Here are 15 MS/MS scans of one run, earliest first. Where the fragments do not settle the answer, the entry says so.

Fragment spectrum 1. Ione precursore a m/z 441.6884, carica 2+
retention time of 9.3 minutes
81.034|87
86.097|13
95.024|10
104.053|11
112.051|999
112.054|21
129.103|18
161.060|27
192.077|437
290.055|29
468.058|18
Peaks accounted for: y1-H2O 129.10, Imm-M 104.05
Peptide candidates:
1) MEENMTK: uncertain

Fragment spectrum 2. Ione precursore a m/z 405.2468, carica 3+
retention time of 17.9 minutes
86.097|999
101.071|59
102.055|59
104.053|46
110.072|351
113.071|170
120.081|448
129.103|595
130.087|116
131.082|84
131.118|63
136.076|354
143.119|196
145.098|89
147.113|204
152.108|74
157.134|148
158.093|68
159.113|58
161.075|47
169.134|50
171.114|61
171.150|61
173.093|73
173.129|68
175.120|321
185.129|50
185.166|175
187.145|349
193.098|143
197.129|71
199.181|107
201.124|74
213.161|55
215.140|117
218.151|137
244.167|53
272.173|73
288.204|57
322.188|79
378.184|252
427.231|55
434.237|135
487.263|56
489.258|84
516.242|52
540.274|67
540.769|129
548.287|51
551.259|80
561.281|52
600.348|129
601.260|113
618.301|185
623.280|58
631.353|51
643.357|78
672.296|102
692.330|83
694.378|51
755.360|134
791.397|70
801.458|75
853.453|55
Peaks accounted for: y1 175.12, y5 631.35, y7 801.46, b2 215.14, y1-NH3 158.09, b2-H2O 197.13, a2 187.15, Imm-L/I 86.10
Peptide candidates:
1) TIVVAVKDNVR: probable
Residues the ladder does not order: T1-I2, A5-V6, K7-V10

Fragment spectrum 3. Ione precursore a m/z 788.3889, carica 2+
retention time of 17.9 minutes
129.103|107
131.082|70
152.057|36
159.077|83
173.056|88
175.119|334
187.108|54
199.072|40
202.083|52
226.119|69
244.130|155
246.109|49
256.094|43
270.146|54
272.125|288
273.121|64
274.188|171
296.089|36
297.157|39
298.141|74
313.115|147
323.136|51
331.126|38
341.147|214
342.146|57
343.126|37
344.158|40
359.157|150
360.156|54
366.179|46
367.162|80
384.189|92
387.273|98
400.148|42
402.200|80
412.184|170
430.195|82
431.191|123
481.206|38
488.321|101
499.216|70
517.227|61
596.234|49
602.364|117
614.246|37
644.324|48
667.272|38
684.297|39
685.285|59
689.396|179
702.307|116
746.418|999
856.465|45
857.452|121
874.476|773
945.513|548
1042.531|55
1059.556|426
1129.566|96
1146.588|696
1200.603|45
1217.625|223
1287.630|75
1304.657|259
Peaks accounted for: y1 175.12, y2 274.19, y3 387.27, y4 488.32, y5 602.36, y6 689.40, y7 746.42, y8 874.48, y9 945.51, y10 1059.56, y11 1146.59, y12 1217.63, y13 1304.66, b2 173.06, b3 272.13, b4 359.16, b5 430.20, b6 517.23, b8 702.31, y8-H2O 856.47, y8-NH3 857.45, y10-NH3 1042.53, y11-NH3 1129.57, y12-NH3 1200.60, y13-NH3 1287.63, y13-NH3 2+ 644.32, b4-H2O 341.15, b5-H2O 412.18, b6-H2O 499.22, b7-NH3 614.25, b8-H2O 684.30, b8-NH3 685.29, a3 244.13, a5 402.20, int SA-CO 131.08, int SA 159.08, int VS 187.11, int SN 202.08, int SAS 246.11, int ASN 273.12, int ASNA 344.16
Peptide candidates:
1) DGVSASNAQGSNTLVR: secure
Residues the ladder does not order: D1-G2

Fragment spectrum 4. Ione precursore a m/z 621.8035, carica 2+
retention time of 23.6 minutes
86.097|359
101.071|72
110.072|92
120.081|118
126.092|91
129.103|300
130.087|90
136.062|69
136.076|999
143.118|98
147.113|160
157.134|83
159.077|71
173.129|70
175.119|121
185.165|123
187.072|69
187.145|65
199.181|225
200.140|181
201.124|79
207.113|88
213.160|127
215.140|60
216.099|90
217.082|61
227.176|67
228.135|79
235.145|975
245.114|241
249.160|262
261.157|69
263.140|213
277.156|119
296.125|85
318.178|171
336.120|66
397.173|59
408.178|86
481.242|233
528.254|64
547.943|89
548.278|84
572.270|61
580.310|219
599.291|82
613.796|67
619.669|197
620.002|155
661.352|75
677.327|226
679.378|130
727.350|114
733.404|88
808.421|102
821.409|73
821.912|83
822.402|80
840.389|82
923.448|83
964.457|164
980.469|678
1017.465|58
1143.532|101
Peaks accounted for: y1 147.11, y3 261.16, y4 318.18, y5 481.24, y6 580.31, y7 679.38, y8 808.42, y9 923.45, y10 980.47, y11 1143.53, y11 2+ 572.27, b2 263.14, y1-H2O 129.10, y1-NH3 130.09, a2 235.15, int YGD 336.12, Imm-Y 136.08
Peptide candidates:
1) VYGDEVVYGGGK: secure
Residues the ladder does not order: none

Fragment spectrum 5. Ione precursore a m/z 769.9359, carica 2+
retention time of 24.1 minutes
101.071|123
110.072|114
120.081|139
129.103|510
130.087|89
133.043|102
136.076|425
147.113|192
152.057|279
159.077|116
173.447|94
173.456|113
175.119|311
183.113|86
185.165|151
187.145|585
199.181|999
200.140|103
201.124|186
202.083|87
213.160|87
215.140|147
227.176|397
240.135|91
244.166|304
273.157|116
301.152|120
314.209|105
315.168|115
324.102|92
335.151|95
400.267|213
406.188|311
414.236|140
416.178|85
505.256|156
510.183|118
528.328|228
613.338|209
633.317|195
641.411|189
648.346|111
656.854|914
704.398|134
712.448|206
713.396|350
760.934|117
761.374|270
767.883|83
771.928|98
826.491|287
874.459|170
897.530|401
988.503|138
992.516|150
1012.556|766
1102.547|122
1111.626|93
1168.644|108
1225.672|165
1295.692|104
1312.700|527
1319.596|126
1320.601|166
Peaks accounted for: y1 147.11, y2 244.17, y3 400.27, y4 528.33, y5 641.41, y6 712.45, y7 826.49, y8 897.53, y9 1012.56, y10 1111.63, y11 1168.64, y12 1225.67, y12 2+ 613.34, y13 1312.70, y13 2+ 656.85, b2 227.18, b3 314.21, y1-H2O 129.10, y1-NH3 130.09, y14-H2O 2+ 704.40, a2 199.18, p-H2O 2+ 760.93, int LS-H2O 183.11, int LS 201.12, int SGG 202.08, int SGGV 301.15, int LSGG 315.17, Imm-Q 101.07
Peptide candidates:
1) ILSGGVDANALQRPK: secure
Residues the ladder does not order: none

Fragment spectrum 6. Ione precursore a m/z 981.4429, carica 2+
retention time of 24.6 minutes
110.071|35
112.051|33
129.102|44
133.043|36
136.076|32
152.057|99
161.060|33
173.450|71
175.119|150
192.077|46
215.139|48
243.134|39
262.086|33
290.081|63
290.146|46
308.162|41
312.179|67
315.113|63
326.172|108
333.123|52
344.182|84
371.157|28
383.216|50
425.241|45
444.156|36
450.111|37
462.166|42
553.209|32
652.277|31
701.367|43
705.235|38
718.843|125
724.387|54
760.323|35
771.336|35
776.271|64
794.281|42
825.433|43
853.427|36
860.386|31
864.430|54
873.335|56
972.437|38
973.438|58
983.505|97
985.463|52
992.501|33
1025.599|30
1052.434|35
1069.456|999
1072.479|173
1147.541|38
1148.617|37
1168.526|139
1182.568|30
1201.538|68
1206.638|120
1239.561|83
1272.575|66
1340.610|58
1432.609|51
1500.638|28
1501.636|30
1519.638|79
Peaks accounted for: y1 175.12, y2 312.18, y3 383.22, y7 724.39, y8 825.43, y9 985.46, y11 1201.54, y12 1272.58, y13 1432.61, y14 1519.64, y14 2+ 760.32, y16 2+ 860.39, b2 243.13, b3 344.18, y14-H2O 1501.64, b3-H2O 326.17, b4-H2O 425.24, a2 215.14, p-H2O 2+ 972.44, Imm-H 110.07, Imm-C(cam) 133.04
Peptide candidates:
1) ELTVSC[+57.0215]AESC[+57.0215]TGGNLAHR: secure
Residues the ladder does not order: E1-L2, E8-S9, G12-L15
Likely co-fragmented peptide: ATC[+57.0215]EC[+57.0215]TAVPVC[+57.0215]C[+57.0215]GSAYR, charge 2, m/z 981.40; its peaks: b3 333.12, b4 462.17, b7 794.28, y7 873.34, y9 1069.46, y10 1168.53, y11 1239.56, y12 1340.61, y13 1500.64

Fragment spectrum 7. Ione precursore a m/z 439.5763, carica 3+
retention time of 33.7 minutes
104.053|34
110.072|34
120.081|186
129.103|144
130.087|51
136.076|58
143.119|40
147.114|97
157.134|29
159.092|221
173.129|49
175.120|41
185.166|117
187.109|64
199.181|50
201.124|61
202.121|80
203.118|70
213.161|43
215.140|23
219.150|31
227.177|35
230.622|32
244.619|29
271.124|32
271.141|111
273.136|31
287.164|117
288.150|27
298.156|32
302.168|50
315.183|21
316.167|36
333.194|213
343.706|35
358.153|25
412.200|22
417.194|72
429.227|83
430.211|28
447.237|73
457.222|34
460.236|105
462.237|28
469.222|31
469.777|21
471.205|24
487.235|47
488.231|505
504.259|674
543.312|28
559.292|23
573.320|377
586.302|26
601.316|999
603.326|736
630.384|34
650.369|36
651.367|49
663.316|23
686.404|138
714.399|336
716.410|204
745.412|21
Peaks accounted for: y1 147.11, y2 333.19, y3 447.24, y4 504.26, y5 603.33, y5 2+ 302.17, y6 716.41, b2 288.15, b3 417.19, b4 488.23, b4 2+ 244.62, b5 601.32, b6 714.40, y1-H2O 129.10, y1-NH3 130.09, y2-H2O 315.18, y2-NH3 316.17, y3-H2O 429.23, y3-NH3 430.21, y4-NH3 487.24, y5-NH3 586.30, b2-NH3 271.12, b4-NH3 471.21, a4 460.24, a5 573.32, a6 686.40, int IV-CO 185.17, int II-CO 199.18, int IV 213.16, int II 227.18, int VGN 271.14, int GNW 358.15, int VGNW 457.22, Imm-M 104.05, Imm-W 159.09
Peptide candidates:
1) MREAIIVGNWK: secure
Residues the ladder does not order: M1-R2

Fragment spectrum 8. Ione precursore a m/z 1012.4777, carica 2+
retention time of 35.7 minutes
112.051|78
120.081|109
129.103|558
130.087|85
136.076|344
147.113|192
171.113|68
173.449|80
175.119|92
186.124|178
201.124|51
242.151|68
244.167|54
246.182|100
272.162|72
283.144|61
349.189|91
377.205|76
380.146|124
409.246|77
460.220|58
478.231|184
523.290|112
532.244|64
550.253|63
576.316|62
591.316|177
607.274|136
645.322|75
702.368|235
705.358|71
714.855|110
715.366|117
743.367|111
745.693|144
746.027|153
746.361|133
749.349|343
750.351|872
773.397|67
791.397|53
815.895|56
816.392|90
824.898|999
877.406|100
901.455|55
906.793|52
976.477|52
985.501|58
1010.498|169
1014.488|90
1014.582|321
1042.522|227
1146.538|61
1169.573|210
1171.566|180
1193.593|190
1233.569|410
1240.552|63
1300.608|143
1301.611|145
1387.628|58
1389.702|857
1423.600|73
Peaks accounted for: y1 147.11, y3 377.21, y6 702.37, y11 1233.57, b2 171.11, b3 272.16, b5 550.25, b7 791.40, y1-H2O 129.10, y1-NH3 130.09, y11-CH4SO 1169.57, b5-H2O 532.24, b6-H2O 645.32, a3 244.17, Imm-Y 136.08
Peptide candidates:
1) VATYDLQPEM[+15.9949]SAPEVTEK: probable
Residues the ladder does not order: V1-A2, Y4-D5, L6-Q7, P8-A12, P13-V15, T16-E17

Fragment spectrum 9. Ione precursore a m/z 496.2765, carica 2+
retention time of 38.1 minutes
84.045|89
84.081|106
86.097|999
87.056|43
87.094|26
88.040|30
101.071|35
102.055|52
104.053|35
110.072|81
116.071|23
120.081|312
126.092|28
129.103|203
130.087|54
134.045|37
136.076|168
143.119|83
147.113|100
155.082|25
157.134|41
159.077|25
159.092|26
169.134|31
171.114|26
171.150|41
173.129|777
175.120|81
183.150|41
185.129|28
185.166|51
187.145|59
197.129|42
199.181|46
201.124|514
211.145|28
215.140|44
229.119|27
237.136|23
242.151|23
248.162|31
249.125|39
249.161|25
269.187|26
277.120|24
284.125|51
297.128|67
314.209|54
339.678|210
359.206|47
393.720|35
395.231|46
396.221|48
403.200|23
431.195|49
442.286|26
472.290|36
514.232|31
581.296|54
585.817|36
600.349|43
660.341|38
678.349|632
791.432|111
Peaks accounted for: y1 147.11, y2 248.16, y3 395.23, y5 581.30, y6 678.35, y6 2+ 339.68, y7 791.43, y7 2+ 396.22, b2 201.12, b3 314.21, y1-H2O 129.10, y1-NH3 130.09, y6-H2O 660.34, a2 173.13, int PG 155.08, int LP-CO 183.15, int LP 211.15, int FT 249.13, int EF 277.12, int PGE 284.13, int PGEF 431.20, Imm-E-H2O 84.05, Imm-K-NH3 84.08, Imm-L/I 86.10, Imm-E 102.06, Imm-F 120.08
Peptide candidates:
1) SLLPGEFTK: secure
Residues the ladder does not order: S1-L2, G5-E6

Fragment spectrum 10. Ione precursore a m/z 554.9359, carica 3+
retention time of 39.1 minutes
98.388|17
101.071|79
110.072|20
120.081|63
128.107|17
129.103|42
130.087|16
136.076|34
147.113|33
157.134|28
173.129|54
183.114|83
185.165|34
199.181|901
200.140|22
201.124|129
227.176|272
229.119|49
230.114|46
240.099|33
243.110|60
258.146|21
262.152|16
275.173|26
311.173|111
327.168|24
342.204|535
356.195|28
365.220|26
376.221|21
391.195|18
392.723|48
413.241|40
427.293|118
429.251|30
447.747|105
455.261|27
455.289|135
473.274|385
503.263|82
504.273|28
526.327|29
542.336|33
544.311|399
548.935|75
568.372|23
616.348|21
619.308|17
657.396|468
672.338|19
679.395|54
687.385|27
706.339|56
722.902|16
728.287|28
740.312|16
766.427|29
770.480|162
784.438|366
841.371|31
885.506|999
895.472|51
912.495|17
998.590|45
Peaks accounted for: y2 262.15, y3 391.20, y5 619.31, y6 706.34, b6-NH3 728.29, b7-NH3 841.37, a1 101.07, p-H2O 3+ 548.94
Peptide candidates:
1) QDDTRELVSDIESR: probable
Residues the ladder does not order: Q1-V8, D10-I11, S13-R14

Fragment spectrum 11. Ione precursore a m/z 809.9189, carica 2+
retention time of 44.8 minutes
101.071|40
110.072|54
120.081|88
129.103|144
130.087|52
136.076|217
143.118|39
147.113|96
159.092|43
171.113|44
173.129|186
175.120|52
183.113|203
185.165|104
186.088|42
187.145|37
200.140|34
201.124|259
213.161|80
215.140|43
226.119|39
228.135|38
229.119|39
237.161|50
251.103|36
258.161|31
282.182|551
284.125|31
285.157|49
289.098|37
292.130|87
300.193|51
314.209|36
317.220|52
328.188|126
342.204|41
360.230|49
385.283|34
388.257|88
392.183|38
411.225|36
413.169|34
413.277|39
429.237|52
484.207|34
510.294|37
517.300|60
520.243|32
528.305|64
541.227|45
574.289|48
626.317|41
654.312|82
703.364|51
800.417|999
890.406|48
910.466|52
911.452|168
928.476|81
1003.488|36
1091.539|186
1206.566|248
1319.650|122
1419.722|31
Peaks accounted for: y1 147.11, y3 317.22, y4 388.26, y5 517.30, y7 703.36, y8 800.42, y9 928.48, y10 1091.54, y11 1206.57, y12 1319.65, b2 201.12, b3 300.19, b4 413.28, b5 528.31, y1-H2O 129.10, y1-NH3 130.09, y9-H2O 910.47, y9-NH3 911.45, b2-H2O 183.11, b3-H2O 282.18, b5-H2O 510.29, a2 173.13, a4 385.28, int GI-CO 143.12, int GI 171.11, int VL-CO 185.17, int VL 213.16, int QP 226.12, int LD 229.12, int PGE 284.13, int YQ 292.13, int TVL 314.21, int VLD 328.19, int LDY 392.18, int PGEE 413.17, int TVLD 429.24, int PGEEA 484.21, int LDYQ 520.24, int PGEEAG 541.23, Imm-Q 101.07, Imm-Y 136.08
Peptide candidates:
1) VTVLDYQPGEEAGIK: secure
Residues the ladder does not order: V1-T2, G9-E10, G13-I14

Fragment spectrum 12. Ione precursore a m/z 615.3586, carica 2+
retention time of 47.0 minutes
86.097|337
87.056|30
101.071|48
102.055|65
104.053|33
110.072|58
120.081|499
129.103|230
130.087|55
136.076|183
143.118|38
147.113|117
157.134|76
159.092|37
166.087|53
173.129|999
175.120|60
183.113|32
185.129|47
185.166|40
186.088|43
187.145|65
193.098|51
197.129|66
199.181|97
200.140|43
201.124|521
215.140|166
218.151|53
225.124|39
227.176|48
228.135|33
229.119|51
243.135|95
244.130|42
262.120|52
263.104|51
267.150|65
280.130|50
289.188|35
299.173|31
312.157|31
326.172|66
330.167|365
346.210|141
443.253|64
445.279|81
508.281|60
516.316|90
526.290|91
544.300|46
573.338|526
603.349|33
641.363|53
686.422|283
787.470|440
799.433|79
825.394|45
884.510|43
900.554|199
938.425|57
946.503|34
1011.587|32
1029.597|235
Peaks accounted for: y1 147.11, y2 218.15, y3 289.19, y4 346.21, y5 445.28, y6 516.32, y7 573.34, y8 686.42, y9 787.47, y10 900.55, y11 1029.60, b2 201.12, b3 330.17, b4 443.25, b5 544.30, b9 884.51, y1-H2O 129.10, y1-NH3 130.09, y2-H2O 200.14, y11-H2O 1011.59, b2-H2O 183.11, b3-H2O 312.16, b5-H2O 526.29, a2 173.13, int LT-CO 187.15, int LT-H2O 197.13, int LT 215.14, int IE-H2O 225.12, int GAV 228.14, int IE 243.14, int AVGA 299.17, Imm-L/I 86.10, Imm-E 102.06
Peptide candidates:
1) SIELTLGAVGAAK: secure
Residues the ladder does not order: S1-I2

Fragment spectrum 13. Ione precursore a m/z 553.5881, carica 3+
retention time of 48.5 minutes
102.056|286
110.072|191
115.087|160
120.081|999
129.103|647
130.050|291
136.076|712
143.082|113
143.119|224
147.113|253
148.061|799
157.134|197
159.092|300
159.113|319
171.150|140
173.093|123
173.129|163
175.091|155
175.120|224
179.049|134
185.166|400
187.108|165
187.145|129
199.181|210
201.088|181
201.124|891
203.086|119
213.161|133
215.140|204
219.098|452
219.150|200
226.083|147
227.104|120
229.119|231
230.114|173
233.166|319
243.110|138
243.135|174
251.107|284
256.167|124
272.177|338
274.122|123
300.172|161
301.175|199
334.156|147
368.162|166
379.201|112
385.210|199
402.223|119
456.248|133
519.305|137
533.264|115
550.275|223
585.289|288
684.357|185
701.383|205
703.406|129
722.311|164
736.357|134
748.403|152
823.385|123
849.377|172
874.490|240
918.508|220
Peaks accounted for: y1 148.06, y2 219.10, b2 143.08, b3 256.17, b4 385.21, b5 456.25, b6 585.29, b7 684.36, y1-H2O 130.05, y2-H2O 201.09, a2 115.09, Imm-E 102.06
Peptide candidates:
1) AALEAEVENAENQAAE: secure
Residues the ladder does not order: E8-A14

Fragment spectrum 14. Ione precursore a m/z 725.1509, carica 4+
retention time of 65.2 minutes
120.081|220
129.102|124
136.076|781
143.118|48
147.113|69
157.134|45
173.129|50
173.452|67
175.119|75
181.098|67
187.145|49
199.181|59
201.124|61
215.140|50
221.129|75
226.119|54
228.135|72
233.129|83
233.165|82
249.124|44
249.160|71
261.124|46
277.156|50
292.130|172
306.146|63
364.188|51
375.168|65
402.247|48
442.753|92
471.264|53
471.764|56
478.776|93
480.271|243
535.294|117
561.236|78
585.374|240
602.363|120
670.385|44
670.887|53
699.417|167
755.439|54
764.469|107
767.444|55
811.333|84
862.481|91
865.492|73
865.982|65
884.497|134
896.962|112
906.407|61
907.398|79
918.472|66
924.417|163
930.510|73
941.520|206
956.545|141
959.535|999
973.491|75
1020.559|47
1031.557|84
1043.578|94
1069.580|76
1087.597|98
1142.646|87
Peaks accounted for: y1 175.12, y3 402.25, y5 602.36, y8 884.50, y8 2+ 442.75, y9 941.52, y9 2+ 471.26, y10 1069.58, y10 2+ 535.29, b12 2+ 670.39, b14 2+ 755.44, Imm-Y 136.08, y9 2+ isotope 471.76, b12 2+ isotope 670.89
Peptide candidates:
1) AREILKDETIAVIGYGVQGPGQSLNLR: probable
Residues the ladder does not order: A1-V12, I13-G14, Y15-V17, P20-Q22, S23-L24, N25-L26
Likely co-fragmented peptide: MSENVSYLYQPYNPSILR, charge 3, m/z 725.36; its peaks: b5 561.24, y5 585.37, y6 699.42, b7 811.33, y7 862.48, b8 924.42, y8 959.54, y9 1087.60

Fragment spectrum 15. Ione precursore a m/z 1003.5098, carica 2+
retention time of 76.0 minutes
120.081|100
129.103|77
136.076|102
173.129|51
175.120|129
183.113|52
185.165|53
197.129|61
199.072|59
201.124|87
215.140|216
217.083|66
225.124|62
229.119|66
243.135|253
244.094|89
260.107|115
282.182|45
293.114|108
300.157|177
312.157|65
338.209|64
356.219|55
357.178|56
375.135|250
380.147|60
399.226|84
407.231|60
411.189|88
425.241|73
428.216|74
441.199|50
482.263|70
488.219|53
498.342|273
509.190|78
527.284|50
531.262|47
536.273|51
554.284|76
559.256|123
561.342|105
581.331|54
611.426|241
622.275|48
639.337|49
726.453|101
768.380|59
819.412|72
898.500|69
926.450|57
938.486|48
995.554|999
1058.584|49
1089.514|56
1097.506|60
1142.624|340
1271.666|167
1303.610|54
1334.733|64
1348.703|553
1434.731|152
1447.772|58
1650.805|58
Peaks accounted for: y5 639.34, y6 768.38, y8 938.49, y12 1348.70, y13 1447.77, b2 260.11, b3 375.14, b4 488.22, b5 559.26, y1-H2O 129.10, a5 531.26, Imm-Y 136.08
Peptide candidates:
1) MQDLAVPALEAVETDYIK: probable
Residues the ladder does not order: M1-Q2, P7-E10, A11-V12, T14-K18

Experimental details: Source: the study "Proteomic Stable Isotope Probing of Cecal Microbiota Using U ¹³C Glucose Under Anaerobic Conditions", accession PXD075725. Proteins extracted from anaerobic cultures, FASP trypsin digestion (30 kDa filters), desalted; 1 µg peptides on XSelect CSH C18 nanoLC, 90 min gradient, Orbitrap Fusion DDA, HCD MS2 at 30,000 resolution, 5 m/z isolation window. Sample conditions: organism: mouse cecal microbiota; treatment: 100% U-13C glucose labelling; medium: deoxygenated M9 medium with 0.3 g/L sodium thioglycolate; setting: anaerobic incubation. Digestion enzyme: trypsin. MS2 spectra: HCD, acquired on Orbitrap Fusion Lumos.